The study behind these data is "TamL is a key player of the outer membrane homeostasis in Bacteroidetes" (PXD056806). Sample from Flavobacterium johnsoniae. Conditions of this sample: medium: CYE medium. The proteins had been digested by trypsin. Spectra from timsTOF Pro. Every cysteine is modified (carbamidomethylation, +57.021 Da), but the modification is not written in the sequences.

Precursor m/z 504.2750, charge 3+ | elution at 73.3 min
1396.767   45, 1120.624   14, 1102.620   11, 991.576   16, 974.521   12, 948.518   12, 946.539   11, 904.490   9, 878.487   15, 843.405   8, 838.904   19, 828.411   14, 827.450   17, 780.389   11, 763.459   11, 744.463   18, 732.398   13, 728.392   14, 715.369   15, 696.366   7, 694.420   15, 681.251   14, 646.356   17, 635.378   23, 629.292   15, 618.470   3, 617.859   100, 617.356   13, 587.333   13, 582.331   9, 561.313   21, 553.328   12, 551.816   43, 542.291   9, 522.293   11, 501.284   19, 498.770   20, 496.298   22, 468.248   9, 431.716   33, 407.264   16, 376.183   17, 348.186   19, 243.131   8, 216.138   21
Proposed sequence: GGYLQ(deam)IDKLDFIK
Reliability: 99%
PTMs: deamidation on Q5
Monoisotopic mass: 1509.8079 Da
Mass error: -3.1 ppm
Share of listed intensity explained: 32%
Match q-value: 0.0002
Protein: Porin (SAMN05444388_101124, A0A1M5FVJ1)
Residues: 141-153
Species: Flavobacterium johnsoniae
Residues the ladder does not order: F11-K13
Fragment assignments:
ion	m/z
int(LDF)	376.183
y3	407.264
y8++	496.298
y4	522.293
y9-H2O++	551.816
y10++	617.356
y5	635.378
y6	763.459
y7	878.487
y8	991.576
y9-H2O	1102.620
y9	1120.624
y11	1396.767